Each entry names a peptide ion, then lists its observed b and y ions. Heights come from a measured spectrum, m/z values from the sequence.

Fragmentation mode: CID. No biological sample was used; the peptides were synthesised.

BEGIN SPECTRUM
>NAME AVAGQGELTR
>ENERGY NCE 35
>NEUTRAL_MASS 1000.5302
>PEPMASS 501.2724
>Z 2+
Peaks
171.113(20) b2
175.119(4) y1
242.150(11) b3
276.167(10) y2
299.171(4) b4
352.190(6) y6 2+
380.701(2) y7 2+
389.251(13) y3
416.220(100) y8 2+
427.230(17) b5
465.754(8) y9 2+
484.251(5) b6
518.293(7) y4
575.315(53) y5
613.294(5) b7
703.373(16) y6
726.378(6) b8
760.395(41) y7
827.426(5) b9
831.432(92) y8
END SPECTRUM

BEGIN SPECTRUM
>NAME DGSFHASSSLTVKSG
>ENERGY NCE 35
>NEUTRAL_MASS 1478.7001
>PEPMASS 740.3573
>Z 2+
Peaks
291.166(2) y3
433.235(1) y9 2+
491.282(2) y5
537.283(2) y11 2+
544.215(1) b5
604.366(3) y6
610.817(26) y12 2+
615.252(3) b6
654.333(4) y13 2+
659.325(100) b13 2+
682.844(5) y14 2+
691.398(5) y7
702.284(6) b7
702.841(62) b14 2+
778.430(3) y8
865.463(2) y9
876.348(1) b9
936.500(2) y10
989.432(3) b10
1073.559(3) y11
1090.480(3) b11
1189.548(8) b12
1220.627(2) y12
1307.659(2) y13
1317.643(2) b13
END SPECTRUM

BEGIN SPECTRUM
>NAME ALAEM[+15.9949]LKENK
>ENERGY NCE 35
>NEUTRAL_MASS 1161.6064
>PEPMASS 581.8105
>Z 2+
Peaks
185.128(13) b2
256.166(6) b3
261.156(47) y2
385.208(4) b4
387.215(2) b7 2+
390.198(23) y3
454.231(19) y7 2+
489.750(100) y8 2+
508.758(9) b9 2+
518.293(15) y4
532.244(28) b5
546.292(36) y9 2+
631.377(11) y5
645.328(13) b6
773.423(6) b7
778.413(18) y6
902.465(61) b8
907.455(14) y7
978.492(32) y8
1016.508(19) b9
END SPECTRUM

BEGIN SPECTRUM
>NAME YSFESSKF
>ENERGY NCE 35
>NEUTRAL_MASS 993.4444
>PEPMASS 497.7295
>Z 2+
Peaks
166.086(36) y1
234.626(6) y4 2+
251.103(40) b2
294.181(7) y2
299.148(3) y5 2+
372.682(18) y6 2+
381.213(17) y3
398.171(4) b3
415.190(45) b7 2+
416.198(15) y7 2+
468.245(48) y4
527.214(16) b4
597.288(30) y5
614.246(5) b5
701.278(9) b6
744.356(100) y6
829.373(65) b7
831.388(21) y7
END SPECTRUM

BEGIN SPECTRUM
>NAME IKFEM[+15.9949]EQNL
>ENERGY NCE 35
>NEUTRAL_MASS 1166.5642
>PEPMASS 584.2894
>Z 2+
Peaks
242.186(19) b2
246.145(16) y2
259.652(2) b4 2+
374.203(6) y3
389.255(4) b3
461.721(10) b7 2+
503.246(9) y4
518.297(100) b4
527.747(7) y8 2+
650.281(12) y5
665.333(18) b5
779.324(3) y6
794.375(15) b6
922.434(44) b7
926.392(43) y7
1036.477(9) b8
1054.487(3) y8
END SPECTRUM

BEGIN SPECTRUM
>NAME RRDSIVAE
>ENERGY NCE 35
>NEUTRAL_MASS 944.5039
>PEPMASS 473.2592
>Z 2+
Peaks
148.060(15) y1
219.098(35) y2
258.138(19) b4 2+
313.210(16) b2
314.680(34) b5 2+
318.166(13) y3
364.214(100) b6 2+
399.733(96) b7 2+
428.236(31) b3
431.250(2) y4
515.268(3) b4
518.282(9) y5
628.353(4) b5
727.421(6) b6
789.410(3) y7
798.458(2) b7
END SPECTRUM

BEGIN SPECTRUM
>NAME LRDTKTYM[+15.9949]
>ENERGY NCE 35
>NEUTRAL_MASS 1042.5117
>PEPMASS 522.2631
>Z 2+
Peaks
166.053(24) y1
270.192(11) b2
307.685(1) b5 2+
329.117(46) y2
330.157(7) y5 2+
358.208(6) b6 2+
385.219(44) b3
430.164(14) y3
439.740(47) b7 2+
465.721(11) y7 2+
486.267(15) b4
558.259(3) y4
614.362(100) b5
659.307(33) y5
715.410(23) b6
774.334(25) y6
878.473(64) b7
END SPECTRUM

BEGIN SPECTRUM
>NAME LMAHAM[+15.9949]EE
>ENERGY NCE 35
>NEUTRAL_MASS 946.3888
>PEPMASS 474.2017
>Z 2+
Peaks
148.060(18) y1
245.132(21) b2
277.103(19) y2
316.169(4) b3
316.621(2) y5 2+
336.154(4) b6 2+
400.675(50) b7 2+
417.660(63) y7 2+
424.138(87) y3
453.228(16) b4
495.176(10) y4
524.265(12) b5
632.234(7) y5
671.300(70) b6
703.272(100) y6
800.343(74) b7
834.312(18) y7
END SPECTRUM